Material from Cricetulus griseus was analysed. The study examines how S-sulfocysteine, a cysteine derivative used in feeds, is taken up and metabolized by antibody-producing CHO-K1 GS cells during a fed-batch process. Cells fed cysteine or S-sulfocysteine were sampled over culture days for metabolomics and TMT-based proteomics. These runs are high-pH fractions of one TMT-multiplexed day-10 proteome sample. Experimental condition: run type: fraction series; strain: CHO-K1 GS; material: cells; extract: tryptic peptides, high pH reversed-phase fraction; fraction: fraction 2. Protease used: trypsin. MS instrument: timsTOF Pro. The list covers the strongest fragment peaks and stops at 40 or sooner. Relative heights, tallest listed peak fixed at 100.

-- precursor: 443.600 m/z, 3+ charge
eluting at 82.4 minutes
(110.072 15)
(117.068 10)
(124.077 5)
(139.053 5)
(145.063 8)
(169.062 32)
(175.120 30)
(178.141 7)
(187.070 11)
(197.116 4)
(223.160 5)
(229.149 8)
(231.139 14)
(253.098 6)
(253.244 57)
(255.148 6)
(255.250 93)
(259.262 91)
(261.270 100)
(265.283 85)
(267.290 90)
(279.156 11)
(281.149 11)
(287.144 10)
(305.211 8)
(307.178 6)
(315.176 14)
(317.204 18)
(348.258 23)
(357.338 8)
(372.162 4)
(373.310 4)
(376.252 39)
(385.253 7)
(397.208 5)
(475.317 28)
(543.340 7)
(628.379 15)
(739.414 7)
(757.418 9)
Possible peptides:
1. (tmtpro)-AVPEGSVIPR - high
Elemental formula: C53[13C]7H102N14[15N]2O17 | Monoisotopic mass: 1327.7784 Da | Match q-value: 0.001 | Neutral mass: 1327.778 Da | Residues whose order the peaks leave open: G5-V7, I8-P9
Peaks accounted for: 175.120 [y1], 385.253 [y3], 628.379 [y6], 757.418 [y7], 376.252 [b1], 475.317 [b2], 255.148 [y2-NH3], 739.414 [y7-H2O], 348.258 [a1]